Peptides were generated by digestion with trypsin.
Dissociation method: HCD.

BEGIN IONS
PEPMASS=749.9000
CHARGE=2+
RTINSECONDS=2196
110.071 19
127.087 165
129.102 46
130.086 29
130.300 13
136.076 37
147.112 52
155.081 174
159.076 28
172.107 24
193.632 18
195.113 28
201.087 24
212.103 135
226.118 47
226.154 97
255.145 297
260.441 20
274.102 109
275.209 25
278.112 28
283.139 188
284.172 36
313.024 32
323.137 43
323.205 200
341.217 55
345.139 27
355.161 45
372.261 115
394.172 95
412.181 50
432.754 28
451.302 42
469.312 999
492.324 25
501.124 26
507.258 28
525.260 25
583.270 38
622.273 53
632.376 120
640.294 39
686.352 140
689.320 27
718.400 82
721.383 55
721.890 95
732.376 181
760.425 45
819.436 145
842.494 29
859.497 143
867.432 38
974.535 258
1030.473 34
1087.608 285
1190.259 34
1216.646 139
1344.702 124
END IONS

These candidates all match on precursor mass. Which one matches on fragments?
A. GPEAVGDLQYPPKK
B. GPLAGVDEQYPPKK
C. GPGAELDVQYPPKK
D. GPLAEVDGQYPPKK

Best fit: C
Compare the matched b and y ions: 12 for A, 11 for B, 20 for C and 11 for D.

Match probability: 99%
Annotation: 147.112: y1 | 275.209: y2 | 372.261: y3 | 469.312: y4 | 632.376: y5 | 760.425: y6 | 859.497: y7 | 974.535: y8 | 1087.608: y9 | 1216.646: y10 | 1344.702: y12 | 721.383: y13^2 | 155.081: b2 | 212.103: b3 | 283.139: b4 | 412.181: b5 | 525.260: b6 | 640.294: b7 | 867.432: b9 | 1030.473: b10 | 129.102: y1-18 | 130.086: y1-17 | 451.302: y4-18 | 842.494: y7-17 | 394.172: b5-18 | 507.258: b6-18 | 622.273: b7-18 | 127.087: a2 | 255.145: a4 | 195.113: internal-PP | 201.087: internal-AE | 226.118: internal-PGA | 226.154: internal-PK | 323.205: internal-PPK | 355.161: internal-PGAE | 583.270: internal-PGAELD | 136.076: Imm-Y | 721.890: y13^2 13C